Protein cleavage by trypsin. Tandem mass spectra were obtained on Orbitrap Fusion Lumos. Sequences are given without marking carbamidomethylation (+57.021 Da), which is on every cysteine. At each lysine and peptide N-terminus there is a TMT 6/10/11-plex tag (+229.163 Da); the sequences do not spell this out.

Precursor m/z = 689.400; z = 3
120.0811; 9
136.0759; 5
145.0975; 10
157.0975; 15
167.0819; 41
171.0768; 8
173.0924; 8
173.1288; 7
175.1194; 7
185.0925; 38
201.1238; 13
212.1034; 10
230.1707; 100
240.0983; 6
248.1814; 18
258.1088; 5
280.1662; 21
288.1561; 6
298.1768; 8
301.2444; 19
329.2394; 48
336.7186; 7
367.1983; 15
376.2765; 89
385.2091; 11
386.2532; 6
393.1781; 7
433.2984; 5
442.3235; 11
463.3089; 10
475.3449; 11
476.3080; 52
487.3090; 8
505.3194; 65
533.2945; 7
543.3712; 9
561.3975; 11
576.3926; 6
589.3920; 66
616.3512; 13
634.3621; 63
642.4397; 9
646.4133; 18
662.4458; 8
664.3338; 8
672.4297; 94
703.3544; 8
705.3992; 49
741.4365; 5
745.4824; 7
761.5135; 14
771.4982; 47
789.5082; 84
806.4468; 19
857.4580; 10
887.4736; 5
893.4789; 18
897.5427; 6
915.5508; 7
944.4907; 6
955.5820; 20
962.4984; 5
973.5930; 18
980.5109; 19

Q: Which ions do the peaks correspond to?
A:
m/z 230.1707: intact tag
m/z 672.4297: b4-H2O
m/z 376.2765: y1
m/z 789.5082: b5
m/z 589.3920: b3
m/z 505.3194: y2
m/z 634.3621: y3
m/z 476.3080: b2
m/z 705.3992: y4
m/z 329.2394: b1
m/z 771.4982: b5-H2O
m/z 167.0819: internal PS-H2O
m/z 185.0925: internal PS
m/z 280.1662: internal TVP-H2O
m/z 955.5820: b7-H2O
m/z 301.2444: a1
m/z 980.5109: y7
m/z 806.4468: y5
m/z 893.4789: y6
m/z 973.5930: b7
m/z 157.0975: internal PS-CO
m/z 761.5135: a5
m/z 201.1238: internal TV
m/z 616.3512: y3-H2O
m/z 561.3975: a3
m/z 385.2091: internal TVPS
m/z 145.0975: internal TA-CO
m/z 120.0811: imm F
m/z 298.1768: internal TVP
m/z 487.3090: y2-H2O
m/z 173.0924: internal TA
m/z 173.1288: internal TV-CO
m/z 288.1561: internal SLS
m/z 962.4984: y7-H2O

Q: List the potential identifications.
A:
#1 VFLTVPSLSSTAEEK (firm)

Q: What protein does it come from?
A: Laminin subunit alpha-4 (Lama4, P97927), residues 940 to 954.

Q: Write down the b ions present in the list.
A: b1, b2, b3, b5 and b7.